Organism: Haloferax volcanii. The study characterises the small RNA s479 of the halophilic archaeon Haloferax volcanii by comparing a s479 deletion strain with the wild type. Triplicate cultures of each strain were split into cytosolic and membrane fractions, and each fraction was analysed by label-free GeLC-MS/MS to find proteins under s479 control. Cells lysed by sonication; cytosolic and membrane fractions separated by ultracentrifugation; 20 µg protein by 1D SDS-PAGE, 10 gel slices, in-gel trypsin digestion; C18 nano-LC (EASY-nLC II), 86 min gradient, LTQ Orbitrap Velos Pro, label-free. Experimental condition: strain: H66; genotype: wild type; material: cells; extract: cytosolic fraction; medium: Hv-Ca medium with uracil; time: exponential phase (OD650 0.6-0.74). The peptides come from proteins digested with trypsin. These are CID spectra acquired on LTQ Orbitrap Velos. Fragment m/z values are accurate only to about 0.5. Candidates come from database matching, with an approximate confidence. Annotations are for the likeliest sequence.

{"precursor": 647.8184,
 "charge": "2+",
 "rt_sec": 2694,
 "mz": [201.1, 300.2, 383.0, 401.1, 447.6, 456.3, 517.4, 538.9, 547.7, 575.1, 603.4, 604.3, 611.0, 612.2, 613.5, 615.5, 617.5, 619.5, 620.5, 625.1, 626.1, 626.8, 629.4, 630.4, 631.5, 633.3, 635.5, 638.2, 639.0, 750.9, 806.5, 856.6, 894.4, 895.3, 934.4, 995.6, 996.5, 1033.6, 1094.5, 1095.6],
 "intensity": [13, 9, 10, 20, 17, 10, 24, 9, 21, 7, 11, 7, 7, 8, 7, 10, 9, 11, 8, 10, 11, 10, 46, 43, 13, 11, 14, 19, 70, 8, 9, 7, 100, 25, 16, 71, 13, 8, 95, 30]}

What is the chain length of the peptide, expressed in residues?
Its length is 11 residues.

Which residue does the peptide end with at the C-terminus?
K (lysine).

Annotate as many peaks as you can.
b2 = 201.1, b3 = 300.2, b4 = 401.1, y7 2+ = 447.6, y9 2+ = 547.7, precursor-H2O 2+ = 639.0, y7 = 894.4, y7 isotope = 895.3, y8 = 995.6, y8 isotope = 996.5, y9 = 1094.5, y9 isotope = 1095.6

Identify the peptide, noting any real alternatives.
TVVTPDGWYEK (confident)

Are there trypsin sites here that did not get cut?
There are none.

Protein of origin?
Helix-turn-helix domain-containing protein (JK351_01560, A0A8T5BZC2), residues 106 to 116 (shared; other genes: 1).

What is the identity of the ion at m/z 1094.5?
The identity of the m/z 1094.5 peak is y9: the last 9 residues (VTPDGWYEK), charge 1+.